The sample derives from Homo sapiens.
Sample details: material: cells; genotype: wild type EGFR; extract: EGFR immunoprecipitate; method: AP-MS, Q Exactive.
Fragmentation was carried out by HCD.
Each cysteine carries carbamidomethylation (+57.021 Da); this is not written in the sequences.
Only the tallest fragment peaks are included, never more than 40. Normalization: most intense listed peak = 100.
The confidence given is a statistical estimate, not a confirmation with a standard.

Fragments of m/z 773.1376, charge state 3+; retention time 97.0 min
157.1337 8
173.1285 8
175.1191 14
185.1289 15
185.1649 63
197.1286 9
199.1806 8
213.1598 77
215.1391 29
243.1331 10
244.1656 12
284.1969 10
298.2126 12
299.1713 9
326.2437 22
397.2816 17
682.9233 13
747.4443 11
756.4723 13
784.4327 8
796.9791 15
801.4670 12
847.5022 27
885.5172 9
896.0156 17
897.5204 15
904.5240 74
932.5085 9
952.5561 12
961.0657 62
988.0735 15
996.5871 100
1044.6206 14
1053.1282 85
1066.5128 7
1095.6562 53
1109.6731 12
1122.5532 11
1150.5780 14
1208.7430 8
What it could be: {"VLIALNTVERIPLENLQIIR": 0.99}
Elemental formula: C105H185N29O29
Intensity explained: 87%
Bonds covered: 13 of 19
Source protein: Epidermal growth factor receptor (EGFR, P00533)
Location: 89-108
Organism: Homo sapiens
Measured neutral mass: 2316.391 Da
Residues whose order the peaks leave open: V1-L2, P12-L13, N15-I19
What each peak is:
157.1337 → internal IA-CO
175.1191 → y1
185.1289 → internal IA
185.1649 → a2
213.1598 → b2
215.1391 → internal LE-CO
243.1331 → internal LE
298.2126 → internal LIA
299.1713 → internal ALN
326.2437 → b3
397.2816 → b4
682.9233 → y11²⁺
747.4443 → y12²⁺
756.4723 → y6
796.9791 → y13²⁺
847.5022 → y14²⁺
885.5172 → y7
896.0156 → y15-NH3²⁺
904.5240 → y15²⁺
952.5561 → y16-NH3²⁺
961.0657 → y16²⁺
988.0735 → y17-NH3²⁺
996.5871 → y17²⁺
1044.6206 → y18-NH3²⁺
1053.1282 → y18²⁺
1095.6562 → y9
1109.6731 → b10
1208.7430 → y10